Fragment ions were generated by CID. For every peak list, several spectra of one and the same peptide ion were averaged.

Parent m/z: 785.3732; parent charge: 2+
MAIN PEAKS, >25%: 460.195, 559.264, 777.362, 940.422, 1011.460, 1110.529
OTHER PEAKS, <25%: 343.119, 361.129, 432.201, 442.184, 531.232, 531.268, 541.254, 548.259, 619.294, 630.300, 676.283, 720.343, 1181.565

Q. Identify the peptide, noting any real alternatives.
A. VDSSAVAYGTADAAGSK (0.99)

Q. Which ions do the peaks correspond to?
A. 361.129 internal DSSA, 432.201 a5, 442.184 b5-H2O, 460.195 b5, 531.232 y6-NH3, 531.268 a6, 541.254 b6-H2O, 548.259 y6, 559.264 b6, 619.294 y7, 630.300 b7, 720.343 y8, 777.362 y9, 940.422 y10, 1011.460 y11, 1110.529 y12, 1181.565 y13

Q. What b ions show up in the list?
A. b5, b6 and b7.